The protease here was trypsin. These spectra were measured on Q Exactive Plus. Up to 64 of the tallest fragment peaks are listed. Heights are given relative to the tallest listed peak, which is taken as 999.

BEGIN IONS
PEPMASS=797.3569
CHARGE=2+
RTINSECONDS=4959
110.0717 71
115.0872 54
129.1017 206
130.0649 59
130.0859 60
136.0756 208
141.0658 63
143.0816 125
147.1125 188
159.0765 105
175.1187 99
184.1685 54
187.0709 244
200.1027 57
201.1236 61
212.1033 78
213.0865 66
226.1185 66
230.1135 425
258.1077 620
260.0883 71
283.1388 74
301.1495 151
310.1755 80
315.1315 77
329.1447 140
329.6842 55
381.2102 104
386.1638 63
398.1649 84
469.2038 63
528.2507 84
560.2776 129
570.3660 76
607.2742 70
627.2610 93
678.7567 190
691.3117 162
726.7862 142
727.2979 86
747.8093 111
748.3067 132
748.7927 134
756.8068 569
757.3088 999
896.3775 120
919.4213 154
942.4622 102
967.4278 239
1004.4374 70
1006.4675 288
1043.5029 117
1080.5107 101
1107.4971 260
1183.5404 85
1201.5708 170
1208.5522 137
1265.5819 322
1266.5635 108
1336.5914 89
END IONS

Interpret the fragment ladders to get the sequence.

Precursor m/z 797.3569 at 2+ works out to 1592.699 Da neutral mass.

y ladder (C-terminus first), start = water + proton (19.018):
y1 147.1125: +128.0947 = K
y2 310.1755: +163.0630 = Y
y3 381.2102: +71.0347 = A
y4 528.2507: +147.0405 = M(+15.99)
y5 691.3117: +163.0610 = Y
y7 919.4213: +228.1096 = tentatively D + L/I, or E + V, or M + P, order unknown
y8 1006.4675: +87.0462 = S
y9 1107.4971: +101.0296 = T
y10 1208.5522: +101.0551 = T
y11 1265.5819: +57.0297 = G
From: last y ion; to: whole peptide (MH+); difference: 328.12 = an open gap

Stepping through the b ions from the N-terminus, beginning from a proton (1.007):
b? 187.0709: +186.0636 = tentatively W, or A + D, or E + G, order unknown
b? 258.1077: +71.0368 = A
b? 329.1447: +71.0370 = A
b? 386.1638: +57.0191 = G

That gives <186.0636>AAGTTS<228.1096>YM(ox)AYK; these steps do not settle the rest.

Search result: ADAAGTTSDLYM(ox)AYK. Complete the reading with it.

186.0636: AD, 186.064 by calculation
228.1096: DL, 228.111 by calculation
The peptide's calculated mass is 1592.703 Da.

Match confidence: 99%
Labelled peaks: b_3 258.1077, a_3 230.1135, y_11 1265.5819, y_8 1006.4675, y_9 1107.4971, b_2 187.0709, Imm-Y 136.0756, y_1-H2O 129.1017, y_1 147.1125, y_11-CH4SO 1201.5708, y_5 691.3117, y_7 919.4213, a_4 301.1495, b_4 329.1447, y_10 1208.5522, internal-AA 143.0816, y_9-CH4SO 1043.5029, a_2 159.0765, y_3 381.2102, y_12 1336.5914, y_4 528.2507, y_2 310.1755, internal-DAAG 315.1315, b_5 386.1638, b_6-H2O 469.2038, y_1-NH3 130.0859, internal-AAG 200.1027, internal-AA-CO 115.0872